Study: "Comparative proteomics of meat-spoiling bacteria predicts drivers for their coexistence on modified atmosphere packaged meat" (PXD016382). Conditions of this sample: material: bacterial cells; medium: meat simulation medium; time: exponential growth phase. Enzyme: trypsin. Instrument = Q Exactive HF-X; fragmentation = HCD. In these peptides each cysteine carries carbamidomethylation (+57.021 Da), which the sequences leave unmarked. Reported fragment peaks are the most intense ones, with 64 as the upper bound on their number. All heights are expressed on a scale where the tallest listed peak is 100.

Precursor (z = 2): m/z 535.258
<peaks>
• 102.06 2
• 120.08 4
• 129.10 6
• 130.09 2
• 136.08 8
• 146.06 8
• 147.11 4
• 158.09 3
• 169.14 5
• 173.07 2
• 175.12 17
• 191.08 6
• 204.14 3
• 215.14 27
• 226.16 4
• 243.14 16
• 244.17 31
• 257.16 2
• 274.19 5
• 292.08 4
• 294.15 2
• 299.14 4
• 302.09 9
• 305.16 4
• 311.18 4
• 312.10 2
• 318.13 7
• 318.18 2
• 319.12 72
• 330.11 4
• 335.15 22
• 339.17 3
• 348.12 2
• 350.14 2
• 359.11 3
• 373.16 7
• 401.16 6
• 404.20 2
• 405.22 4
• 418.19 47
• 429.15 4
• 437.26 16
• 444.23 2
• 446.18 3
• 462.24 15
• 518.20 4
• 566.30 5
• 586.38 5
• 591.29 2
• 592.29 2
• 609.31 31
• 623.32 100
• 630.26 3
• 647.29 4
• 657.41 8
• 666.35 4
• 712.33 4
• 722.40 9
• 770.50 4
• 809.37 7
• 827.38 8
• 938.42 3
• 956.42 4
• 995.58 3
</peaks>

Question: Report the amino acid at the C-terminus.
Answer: Lysine, written K.

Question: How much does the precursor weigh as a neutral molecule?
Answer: Using (m/z − 1.00728) × 2, the mass is 1068.501 Da.

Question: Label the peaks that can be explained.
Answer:
609.31,y6+
215.14,a2+
243.14,b2+
462.24,y5+
827.38,y7+
809.37,y7-H2O+
129.10,y1-H2O+
956.42,y8+
305.16,y6++
405.22,y4+
147.11,y1+
120.08,imm F
647.29,b5-H2O+
204.14,y2+
938.42,y8-H2O+
592.29,y6-NH3+
102.06,imm E
318.18,y3+
591.29,y6-H2O+
130.09,y1-NH3+
444.23,y5-H2O+

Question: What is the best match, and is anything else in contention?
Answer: IEW(+31.99)FGSNGK
Reliability: 0.90

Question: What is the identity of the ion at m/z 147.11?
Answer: That peak, m/z 147.11, is y1+: the last residue (K), charge 1+.

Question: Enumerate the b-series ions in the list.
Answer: b2.

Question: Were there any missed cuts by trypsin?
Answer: Count: 0.